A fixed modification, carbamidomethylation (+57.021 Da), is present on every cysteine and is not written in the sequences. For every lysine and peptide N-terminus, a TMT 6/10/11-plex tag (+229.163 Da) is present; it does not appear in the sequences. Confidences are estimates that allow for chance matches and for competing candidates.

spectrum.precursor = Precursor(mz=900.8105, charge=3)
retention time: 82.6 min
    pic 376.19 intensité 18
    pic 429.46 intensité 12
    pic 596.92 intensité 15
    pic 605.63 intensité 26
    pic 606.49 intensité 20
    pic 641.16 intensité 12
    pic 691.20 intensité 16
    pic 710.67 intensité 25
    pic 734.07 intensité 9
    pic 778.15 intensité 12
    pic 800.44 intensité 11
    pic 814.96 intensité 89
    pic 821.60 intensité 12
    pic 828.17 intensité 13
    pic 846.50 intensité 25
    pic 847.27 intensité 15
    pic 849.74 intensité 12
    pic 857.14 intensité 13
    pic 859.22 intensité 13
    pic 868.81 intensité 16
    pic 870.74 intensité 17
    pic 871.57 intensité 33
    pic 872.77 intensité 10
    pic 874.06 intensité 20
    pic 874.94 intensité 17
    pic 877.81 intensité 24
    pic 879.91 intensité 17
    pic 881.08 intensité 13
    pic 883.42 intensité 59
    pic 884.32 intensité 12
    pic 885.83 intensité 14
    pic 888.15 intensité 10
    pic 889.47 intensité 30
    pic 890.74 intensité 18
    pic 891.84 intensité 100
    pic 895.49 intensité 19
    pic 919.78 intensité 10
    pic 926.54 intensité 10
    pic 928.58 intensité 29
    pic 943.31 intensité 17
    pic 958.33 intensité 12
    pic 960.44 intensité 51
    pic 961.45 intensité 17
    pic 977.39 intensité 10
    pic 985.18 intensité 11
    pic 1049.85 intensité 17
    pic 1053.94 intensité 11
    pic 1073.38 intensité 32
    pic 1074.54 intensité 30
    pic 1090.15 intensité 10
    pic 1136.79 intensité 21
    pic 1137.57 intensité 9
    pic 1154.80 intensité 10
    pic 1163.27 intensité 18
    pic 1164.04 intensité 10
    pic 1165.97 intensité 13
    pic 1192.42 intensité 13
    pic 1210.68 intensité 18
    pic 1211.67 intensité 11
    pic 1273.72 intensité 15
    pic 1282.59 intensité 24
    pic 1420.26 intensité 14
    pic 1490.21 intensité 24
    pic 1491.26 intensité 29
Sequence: AQPNSSYQSNIAHLNNENLK - secure, 99%
Modified residues: only the fixed ones | Formula: C110[13C]8H188N32[15N]2O38 | Explained intensity: 24% | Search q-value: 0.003 | Source protein: Cyclin-dependent kinase 5 activator 1 (Cdk5r1, P61809) | Protein positions: 68-87 | Taxon: Mus musculus | Observed mass: 2699.410 Da | Stretches of unproven order: A1-Q2, P3-Y7, Q8-S9, N10-I11, N18-L19
Peaks accounted for: 960.44 -> y6; 1073.38 -> y7; 710.67 -> b11²⁺; 846.50 -> y5; 1136.79 -> y18²⁺; 1210.68 -> y8; 376.19 -> y1; 1163.27 -> b19²⁺; 1049.85 -> b17²⁺; 870.74 -> b14²⁺; 961.45 -> y6 isotope; 1192.42 -> b9; 1211.67 -> y8 isotope; 985.18 -> b16²⁺; 977.39 -> b7

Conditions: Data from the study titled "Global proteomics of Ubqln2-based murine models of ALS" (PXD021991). Species listed for the study: Homo sapiens and Mus musculus. The study asks how loss or mutation of the proteasome shuttle UBQLN2, linked to familial ALS/FTD, changes the proteome of mouse neural tissue. This dataset is one TMT10-plex of hippocampus from Ubqln2 knockout and wild-type littermate male mice. It was split into 12 high-pH reversed-phase fractions, each analysed by SPS-MS3. The sample: material: hippocampus; tmt channels: Ubqln2 knockout and wild type littermates mixed; method: TMT10-plex SPS-MS3, Orbitrap Fusion; fraction: 4. The digesting enzyme was trypsin. Spectra were acquired by CID fragmentation. MS2 resolution: low (0.5 m/z tolerance).